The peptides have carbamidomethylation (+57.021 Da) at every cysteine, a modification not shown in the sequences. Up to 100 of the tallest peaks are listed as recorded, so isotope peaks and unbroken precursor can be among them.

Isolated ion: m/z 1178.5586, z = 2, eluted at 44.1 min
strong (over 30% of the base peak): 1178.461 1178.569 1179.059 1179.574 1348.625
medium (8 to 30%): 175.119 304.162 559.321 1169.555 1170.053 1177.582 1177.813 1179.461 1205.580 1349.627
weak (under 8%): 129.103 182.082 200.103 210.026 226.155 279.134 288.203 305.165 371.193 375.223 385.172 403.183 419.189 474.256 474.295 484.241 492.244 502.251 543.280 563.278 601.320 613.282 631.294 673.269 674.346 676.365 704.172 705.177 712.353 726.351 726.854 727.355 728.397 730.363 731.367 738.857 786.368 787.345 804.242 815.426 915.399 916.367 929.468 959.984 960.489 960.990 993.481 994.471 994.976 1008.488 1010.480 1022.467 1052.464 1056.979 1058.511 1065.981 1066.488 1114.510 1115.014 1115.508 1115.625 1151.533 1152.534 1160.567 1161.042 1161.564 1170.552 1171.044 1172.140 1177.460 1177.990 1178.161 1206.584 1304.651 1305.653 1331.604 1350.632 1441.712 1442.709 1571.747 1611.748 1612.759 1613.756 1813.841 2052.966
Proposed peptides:
- KPSTEGGEEHVFENSPVLDER, probability 99%
Molecular formula: C100H154N28O38; Calculated monoisotopic mass: 2355.0979 Da; Error: +2.0 ppm; Species: Homo sapiens; Order taken from the database: T4-E5, G6-E8, P16-L18
Peak annotations: 175.119 -> y1, 304.162 -> y2, 419.189 -> y3, 728.397 -> y6, 815.426 -> y7, 929.468 -> y8, 1058.511 -> y9, 1205.580 -> y10, 1304.651 -> y11, 1441.712 -> y12, 1813.841 -> y16, 1022.467 -> y18^2, 1065.981 -> y19^2, 1114.510 -> y20^2, 226.155 -> b2, 543.280 -> b5, 786.368 -> b8, 915.399 -> b9, 1052.464 -> b10, 1151.533 -> b11, 2052.966 -> b19, 712.353 -> y12-H2O^2, 1056.979 -> y19-H2O^2, 1169.555 -> p-H2O^2, 1170.053 -> p-NH3^2, 305.165 -> y2 iso1, 1066.488 -> y19^2 iso1, 1115.014 -> y20^2 iso1, 1115.508 -> y20^2 iso2, 1152.534 -> b11 iso1, 1170.552 -> p-NH3^2 iso1, 1171.044 -> p-NH3^2 iso2, 1206.584 -> y10 iso1, 1305.653 -> y11 iso1, 1442.709 -> y12 iso1

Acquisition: Sample organism: Homo sapiens. The sample: material: kidney tissue; method: LC-MS/MS, Q Exactive HF. The digest was prepared with trypsin. Fragmentation was carried out by HCD.